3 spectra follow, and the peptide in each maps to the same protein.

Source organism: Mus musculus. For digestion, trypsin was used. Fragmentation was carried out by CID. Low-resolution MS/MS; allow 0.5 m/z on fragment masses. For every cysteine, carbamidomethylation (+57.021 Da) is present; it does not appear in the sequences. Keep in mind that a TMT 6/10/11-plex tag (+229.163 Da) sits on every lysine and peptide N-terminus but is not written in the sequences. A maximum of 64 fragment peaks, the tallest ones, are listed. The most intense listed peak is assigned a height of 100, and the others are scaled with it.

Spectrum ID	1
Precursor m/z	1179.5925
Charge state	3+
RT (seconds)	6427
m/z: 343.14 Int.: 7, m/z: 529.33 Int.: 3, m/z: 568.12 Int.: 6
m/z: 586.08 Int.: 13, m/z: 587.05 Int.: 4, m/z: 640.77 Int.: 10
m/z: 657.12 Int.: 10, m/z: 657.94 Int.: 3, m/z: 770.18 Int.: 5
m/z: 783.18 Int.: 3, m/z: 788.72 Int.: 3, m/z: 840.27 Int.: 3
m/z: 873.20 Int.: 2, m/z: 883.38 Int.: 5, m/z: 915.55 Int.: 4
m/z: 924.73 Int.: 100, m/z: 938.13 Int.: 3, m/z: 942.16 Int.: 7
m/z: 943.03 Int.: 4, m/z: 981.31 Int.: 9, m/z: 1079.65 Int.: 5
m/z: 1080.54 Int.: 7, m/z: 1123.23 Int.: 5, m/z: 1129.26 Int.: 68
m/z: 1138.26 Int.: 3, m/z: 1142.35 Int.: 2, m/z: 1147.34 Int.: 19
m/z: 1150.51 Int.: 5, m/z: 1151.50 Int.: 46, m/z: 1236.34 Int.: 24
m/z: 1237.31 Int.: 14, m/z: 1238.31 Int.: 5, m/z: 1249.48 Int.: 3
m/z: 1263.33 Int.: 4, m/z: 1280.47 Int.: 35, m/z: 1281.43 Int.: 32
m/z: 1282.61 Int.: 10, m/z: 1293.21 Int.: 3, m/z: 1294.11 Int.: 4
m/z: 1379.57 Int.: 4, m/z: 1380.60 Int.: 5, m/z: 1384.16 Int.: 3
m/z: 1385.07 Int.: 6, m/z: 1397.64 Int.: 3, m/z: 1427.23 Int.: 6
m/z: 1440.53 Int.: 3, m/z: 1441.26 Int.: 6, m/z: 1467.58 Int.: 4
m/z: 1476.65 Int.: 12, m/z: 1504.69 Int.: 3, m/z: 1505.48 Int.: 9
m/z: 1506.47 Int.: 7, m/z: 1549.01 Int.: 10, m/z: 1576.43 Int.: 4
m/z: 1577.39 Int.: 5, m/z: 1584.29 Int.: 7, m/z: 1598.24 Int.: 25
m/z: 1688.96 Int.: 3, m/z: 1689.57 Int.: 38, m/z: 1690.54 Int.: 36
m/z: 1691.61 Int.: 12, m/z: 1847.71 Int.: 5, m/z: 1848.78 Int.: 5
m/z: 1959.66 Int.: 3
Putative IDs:
* TLDGEAGS[+79.9663]PVGPDALPADGQVPATQLLAGWPAR	95%
Interpreted peaks: 343.14 y_3, 586.08 y_5, 657.12 y_6, 770.18 y_7, 883.38 y_8, 1280.47 y_12, 640.77 y_12++, 1379.57 y_13, 840.27 y_16++, 1847.71 y_18, 924.73 y_18++, 981.31 y_19++, 1151.50 y_23++, 1249.48 y_25++, 873.20 b_7, 1236.34 b_10, 1505.48 b_13, 1576.43 b_14, 1689.57 b_15, 1129.26 b_21++, 1263.33 b_24++, 1384.16 b_26++, 1476.65 b_28++, 1504.69 b_29++, 1598.24 b_30++, 568.12 y_5-H2O, 1427.23 b_28-H3PO4++, 1549.01 b_30-H3PO4++, 1147.34 prec-H3PO4+++, 587.05 y_5 isotope, 657.94 y_6 isotope, 1237.31 b_10 isotope, 1281.43 y_12 isotope, 1506.47 b_13 isotope, 1577.39 b_14 isotope, 1690.54 b_15 isotope, 1848.78 y_18 isotope

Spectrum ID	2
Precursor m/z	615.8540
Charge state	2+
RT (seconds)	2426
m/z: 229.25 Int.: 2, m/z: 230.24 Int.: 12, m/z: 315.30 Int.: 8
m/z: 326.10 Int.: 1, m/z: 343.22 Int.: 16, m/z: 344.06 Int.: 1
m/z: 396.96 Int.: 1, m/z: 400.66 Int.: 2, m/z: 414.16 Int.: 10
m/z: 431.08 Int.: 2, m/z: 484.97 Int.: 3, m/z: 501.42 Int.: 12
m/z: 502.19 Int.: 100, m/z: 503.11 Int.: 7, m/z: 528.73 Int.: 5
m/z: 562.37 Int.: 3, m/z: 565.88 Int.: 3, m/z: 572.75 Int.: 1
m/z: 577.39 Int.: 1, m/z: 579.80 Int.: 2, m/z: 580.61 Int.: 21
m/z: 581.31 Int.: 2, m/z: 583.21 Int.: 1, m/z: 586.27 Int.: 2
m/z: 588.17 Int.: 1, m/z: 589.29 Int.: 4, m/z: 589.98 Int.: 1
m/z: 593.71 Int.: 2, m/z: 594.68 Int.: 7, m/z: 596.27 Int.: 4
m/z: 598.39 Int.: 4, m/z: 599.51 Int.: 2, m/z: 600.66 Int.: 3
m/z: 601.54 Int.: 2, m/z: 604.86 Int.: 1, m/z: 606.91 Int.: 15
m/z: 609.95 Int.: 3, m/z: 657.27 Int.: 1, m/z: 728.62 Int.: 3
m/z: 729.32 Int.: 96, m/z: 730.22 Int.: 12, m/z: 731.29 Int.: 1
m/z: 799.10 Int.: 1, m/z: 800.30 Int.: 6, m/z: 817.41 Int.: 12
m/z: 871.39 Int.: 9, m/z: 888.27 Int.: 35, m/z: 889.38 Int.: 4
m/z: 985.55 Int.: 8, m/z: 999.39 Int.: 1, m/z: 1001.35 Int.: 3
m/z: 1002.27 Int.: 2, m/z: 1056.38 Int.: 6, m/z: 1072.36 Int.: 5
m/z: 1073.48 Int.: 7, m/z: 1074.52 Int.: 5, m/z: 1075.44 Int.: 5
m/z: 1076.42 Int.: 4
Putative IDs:
* IASLDAANAR	99%
Interpreted peaks: 502.19 y_5, 817.41 y_8, 888.27 y_9, 343.22 b_1, 414.16 b_2, 501.42 b_3, 729.32 b_5, 871.39 b_7, 985.55 b_8, 1056.38 b_9, 596.27 b_4-H2O, 315.30 a_1, 606.91 prec-H2O++, 503.11 y_5 isotope, 889.38 y_9 isotope

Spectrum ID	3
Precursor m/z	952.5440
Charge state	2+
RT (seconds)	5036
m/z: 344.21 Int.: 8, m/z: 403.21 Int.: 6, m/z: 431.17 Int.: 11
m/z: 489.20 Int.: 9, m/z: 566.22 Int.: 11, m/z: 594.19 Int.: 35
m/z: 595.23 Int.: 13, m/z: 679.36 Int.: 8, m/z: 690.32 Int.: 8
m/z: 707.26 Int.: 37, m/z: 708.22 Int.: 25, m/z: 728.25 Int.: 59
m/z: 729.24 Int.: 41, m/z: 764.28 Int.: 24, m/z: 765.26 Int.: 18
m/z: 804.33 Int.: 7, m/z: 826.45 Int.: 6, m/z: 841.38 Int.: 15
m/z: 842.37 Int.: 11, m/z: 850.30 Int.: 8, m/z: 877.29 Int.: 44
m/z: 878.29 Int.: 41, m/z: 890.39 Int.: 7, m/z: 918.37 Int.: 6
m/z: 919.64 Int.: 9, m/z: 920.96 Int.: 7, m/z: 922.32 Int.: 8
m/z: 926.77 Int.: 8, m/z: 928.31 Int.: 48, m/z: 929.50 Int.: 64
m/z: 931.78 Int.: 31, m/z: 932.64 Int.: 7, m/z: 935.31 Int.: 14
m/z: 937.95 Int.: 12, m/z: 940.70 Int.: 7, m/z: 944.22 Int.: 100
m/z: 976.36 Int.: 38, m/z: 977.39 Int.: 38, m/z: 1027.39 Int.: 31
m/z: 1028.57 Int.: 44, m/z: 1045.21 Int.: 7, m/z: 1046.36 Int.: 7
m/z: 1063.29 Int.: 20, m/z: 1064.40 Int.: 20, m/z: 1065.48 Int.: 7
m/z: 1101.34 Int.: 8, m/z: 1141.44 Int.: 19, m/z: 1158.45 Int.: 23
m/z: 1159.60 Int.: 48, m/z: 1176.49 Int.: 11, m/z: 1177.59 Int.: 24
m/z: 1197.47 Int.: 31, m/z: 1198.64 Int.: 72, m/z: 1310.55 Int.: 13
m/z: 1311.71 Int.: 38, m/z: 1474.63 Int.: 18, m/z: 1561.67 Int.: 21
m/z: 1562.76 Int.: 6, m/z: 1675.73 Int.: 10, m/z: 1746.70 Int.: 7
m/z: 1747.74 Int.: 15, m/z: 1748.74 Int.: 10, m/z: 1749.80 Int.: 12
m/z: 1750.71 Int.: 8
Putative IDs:
* NSYLGLVSLPAASVAGR	99%
Interpreted peaks: 489.20 y_5, 728.25 y_8, 841.38 y_9, 928.31 y_10, 1027.39 y_11, 1197.47 y_13, 1310.55 y_14, 344.21 b_1, 431.17 b_2, 594.19 b_3, 707.26 b_4, 764.28 b_5, 877.29 b_6, 976.36 b_7, 1063.29 b_8, 1176.49 b_9, 690.32 b_4-NH3, 1046.36 b_8-NH3, 1158.45 b_9-H2O, 403.21 a_2, 566.22 a_3, 679.36 a_4, 1474.63 a_13, 944.22 prec-NH3++, 595.23 b_3 isotope

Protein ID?
Disabled homolog 2-interacting protein (Dab2ip, Q3UHC7).

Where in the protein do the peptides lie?
NSYLGLVSLPAASVAGR (288-304), TLDGEAGSPVGPDALPADGQVPATQLLAGWPAR (756-788), IASLDAANAR (1138-1147).

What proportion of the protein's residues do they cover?
The peptides cover 60 of the 1189 residues, i.e. 5%.